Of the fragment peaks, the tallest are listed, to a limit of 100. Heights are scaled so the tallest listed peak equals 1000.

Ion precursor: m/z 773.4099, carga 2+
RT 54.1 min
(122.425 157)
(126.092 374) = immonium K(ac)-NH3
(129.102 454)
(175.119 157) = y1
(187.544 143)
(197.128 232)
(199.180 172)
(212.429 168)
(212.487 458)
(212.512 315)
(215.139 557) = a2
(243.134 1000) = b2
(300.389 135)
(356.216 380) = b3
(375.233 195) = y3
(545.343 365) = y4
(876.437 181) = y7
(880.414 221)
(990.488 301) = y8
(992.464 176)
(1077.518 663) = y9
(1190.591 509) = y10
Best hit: ELILSNSEDK(+42.01)SIR [very high, 99%]
PTMs: acetylation on K10
Elemental formula: C65H112N18O25
Theoretical neutral mass: 1544.8046 Da
Precursor mass error: +0.4 ppm
Matched intensity: 64%
Bond coverage: 8 of 12
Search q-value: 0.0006
Species: Homo sapiens
Measured neutral mass: 1544.805 Da
Specificity: one end was not made by the enzyme

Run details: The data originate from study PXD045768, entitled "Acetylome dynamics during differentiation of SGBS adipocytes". Source species: Homo sapiens. Conditions of this sample: strain: SGBS; material: differentiating adipocytes (cells); treatment: adipogenic differentiation; extract: acetyl-lysine immunoaffinity enriched peptides. The enzyme used for digestion was trypsin. Acquisition instrument: Q Exactive HF.